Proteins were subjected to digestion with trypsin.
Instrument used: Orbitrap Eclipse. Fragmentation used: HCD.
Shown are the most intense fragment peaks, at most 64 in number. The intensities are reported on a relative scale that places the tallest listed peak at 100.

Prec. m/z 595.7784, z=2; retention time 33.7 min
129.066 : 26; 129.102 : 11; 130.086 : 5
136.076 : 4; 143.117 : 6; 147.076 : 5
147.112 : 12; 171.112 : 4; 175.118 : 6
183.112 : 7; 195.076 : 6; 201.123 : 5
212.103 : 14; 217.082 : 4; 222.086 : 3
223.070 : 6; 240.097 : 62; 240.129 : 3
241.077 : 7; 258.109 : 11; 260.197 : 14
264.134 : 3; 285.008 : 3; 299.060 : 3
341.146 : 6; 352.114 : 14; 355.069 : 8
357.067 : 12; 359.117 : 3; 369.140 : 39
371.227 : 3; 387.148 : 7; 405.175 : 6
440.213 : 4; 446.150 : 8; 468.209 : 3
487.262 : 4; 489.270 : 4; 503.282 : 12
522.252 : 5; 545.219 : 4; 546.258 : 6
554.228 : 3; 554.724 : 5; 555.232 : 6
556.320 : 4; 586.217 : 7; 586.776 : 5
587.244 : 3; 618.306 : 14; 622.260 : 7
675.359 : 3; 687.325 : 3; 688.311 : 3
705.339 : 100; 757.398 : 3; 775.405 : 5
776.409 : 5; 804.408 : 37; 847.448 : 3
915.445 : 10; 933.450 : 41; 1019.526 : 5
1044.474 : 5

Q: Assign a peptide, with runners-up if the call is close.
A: EQEVSDNELK
Reliability: high, 99%

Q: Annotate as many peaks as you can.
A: 147.112 (y1) | 260.197 (y2) | 503.282 (y4) | 618.306 (y5) | 705.339 (y6) | 804.408 (y7) | 933.450 (y8) | 258.109 (b2) | 387.148 (b3) | 129.102 (y1-H2O) | 130.086 (y1-NH3) | 371.227 (y3-H2O) | 687.325 (y6-H2O) | 688.311 (y6-NH3) | 915.445 (y8-H2O) | 1044.474 (y9-NH3) | 522.252 (y9-H2O²⁺) | 240.097 (b2-H2O) | 369.140 (b3-H2O) | 468.209 (b4-H2O) | 586.776 (prec-H2O²⁺) | 359.117 (int(DNE)) | 446.150 (int(SDNE))

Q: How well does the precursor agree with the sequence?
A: Theoretical m/z = 595.7804, thus error = -3.4 ppm.

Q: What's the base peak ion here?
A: Assignment for m/z 705.339: y6, i.e. the last 6 residues (SDNELK), charge 1+.

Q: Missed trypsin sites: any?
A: Missed cleavages: none.

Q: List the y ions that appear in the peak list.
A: y1, y2, y4, y5, y6, y7 and y8.